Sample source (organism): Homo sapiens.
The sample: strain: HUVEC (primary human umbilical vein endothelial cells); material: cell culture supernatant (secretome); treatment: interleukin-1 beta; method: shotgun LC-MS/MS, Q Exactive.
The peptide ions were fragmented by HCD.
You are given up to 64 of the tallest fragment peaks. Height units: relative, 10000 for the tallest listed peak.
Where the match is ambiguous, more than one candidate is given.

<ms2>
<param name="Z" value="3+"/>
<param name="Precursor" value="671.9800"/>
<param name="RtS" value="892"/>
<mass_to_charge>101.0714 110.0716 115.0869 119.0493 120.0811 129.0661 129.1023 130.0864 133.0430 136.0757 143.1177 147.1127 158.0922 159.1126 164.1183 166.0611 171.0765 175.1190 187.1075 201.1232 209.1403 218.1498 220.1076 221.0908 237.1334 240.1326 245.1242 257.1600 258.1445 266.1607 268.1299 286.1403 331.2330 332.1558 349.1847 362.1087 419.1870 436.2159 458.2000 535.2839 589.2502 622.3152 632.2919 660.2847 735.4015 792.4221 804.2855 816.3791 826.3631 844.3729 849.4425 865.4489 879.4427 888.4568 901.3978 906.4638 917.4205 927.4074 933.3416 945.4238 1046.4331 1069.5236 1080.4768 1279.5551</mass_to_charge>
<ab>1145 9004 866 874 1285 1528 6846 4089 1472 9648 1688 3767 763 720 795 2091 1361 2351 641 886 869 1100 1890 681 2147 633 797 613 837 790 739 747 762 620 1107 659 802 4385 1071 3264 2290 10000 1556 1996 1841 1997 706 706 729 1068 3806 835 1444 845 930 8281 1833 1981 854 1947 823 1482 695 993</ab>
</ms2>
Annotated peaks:
m/z 175.1190: y1
m/z 349.1847: y3
m/z 436.2159: y4
m/z 535.2839: y5
m/z 622.3152: y6
m/z 735.4015: y7
m/z 792.4221: y8
m/z 849.4425: y9
m/z 906.4638: y10
m/z 1069.5236: y11
m/z 129.0661: b2
m/z 589.2502: b6
m/z 660.2847: b7
m/z 844.3729: b9
m/z 945.4238: b10
m/z 1279.5551: b14
m/z 245.1242: y2-17
m/z 332.1558: y3-17
m/z 419.1870: y4-17
m/z 888.4568: y10-18
m/z 826.3631: b9-18
m/z 927.4074: b10-18
m/z 101.0714: a2
m/z 158.0922: a3
m/z 632.2919: a7
m/z 816.3791: a9
m/z 917.4205: a10
m/z 159.1126: SV-28 internal
m/z 187.1075: SV internal
m/z 201.1232: LS internal
m/z 221.0908: YG internal
m/z 240.1326: GLS-18 internal
m/z 258.1445: GLS internal
m/z 268.1299: PST-18 internal
m/z 286.1403: PST internal
m/z 133.0430: imm C(cam)
m/z 136.0757: imm Y
Best hit: AGGSC(cam)RAPSTYGGGLSVSSSR [90%]
PTMs: carbamidomethylation on C5; Chemical formula: C80H132N28O31S; Monoisotopic mass: 2012.9334 Da; Error: -7.6 ppm; Protein match: Keratin, type I cytoskeletal 14 (KRT14, P02533); Precursor neutral mass: 2012.918 Da